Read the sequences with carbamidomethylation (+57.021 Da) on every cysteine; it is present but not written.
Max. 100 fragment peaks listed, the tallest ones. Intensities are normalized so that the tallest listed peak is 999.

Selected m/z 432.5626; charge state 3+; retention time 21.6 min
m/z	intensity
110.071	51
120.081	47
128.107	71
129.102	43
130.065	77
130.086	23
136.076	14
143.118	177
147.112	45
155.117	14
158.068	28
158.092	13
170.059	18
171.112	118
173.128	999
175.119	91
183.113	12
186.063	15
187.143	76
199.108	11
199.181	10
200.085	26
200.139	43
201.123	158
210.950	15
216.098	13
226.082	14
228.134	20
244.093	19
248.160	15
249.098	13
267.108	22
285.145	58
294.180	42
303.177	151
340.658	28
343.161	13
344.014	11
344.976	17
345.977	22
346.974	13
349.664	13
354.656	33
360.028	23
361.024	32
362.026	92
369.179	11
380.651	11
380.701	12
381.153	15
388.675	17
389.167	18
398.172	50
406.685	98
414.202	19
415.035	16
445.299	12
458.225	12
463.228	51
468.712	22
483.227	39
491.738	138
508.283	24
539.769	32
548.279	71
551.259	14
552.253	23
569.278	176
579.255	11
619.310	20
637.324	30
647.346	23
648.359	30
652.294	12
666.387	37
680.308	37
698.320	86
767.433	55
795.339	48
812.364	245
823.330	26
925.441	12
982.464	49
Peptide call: SILGINEHEQR
Match probability: 99%
Molecular formula: C54H90N18O19
Mass error: +2.3 ppm
Matched intensity: 71%
Bonds covered: 8 of 10
Precursor neutral mass: 1294.666 Da
Specificity: one end was not made by the enzyme
Residues whose order the peaks leave open: S1-I2, H8-E9
Interpreted peaks:
imm. H 110.071
internal LG-CO 143.118
y1-NH3 158.092
internal LG 171.112
a2 173.128
y1 175.119
b2-H2O 183.113
internal IN-CO 200.139
b2 201.123
internal NE-CO 216.098
internal NE-H2O 226.082
internal IN 228.134
internal NE 244.093
internal EH-H2O 249.098
internal EH 267.108
y4(2+) 285.145
y2 303.177
y5-H2O(2+) 340.658
y5(2+) 349.664
internal NEH 381.153
y6-NH3(2+) 398.172
y6(2+) 406.685
y7(2+) 463.228
y8-NH3(2+) 483.227
y8(2+) 491.738
y9-NH3(2+) 539.769
y9(2+) 548.279
y4-NH3 552.253
y4 569.278
y5-H2O 680.308
y5 698.320
y6-NH3 795.339
y6 812.364
y7 925.441
y8 982.464

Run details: Peptides were produced with trypsin as the protease. Mass spectrometer Q Exactive, fragmentation HCD.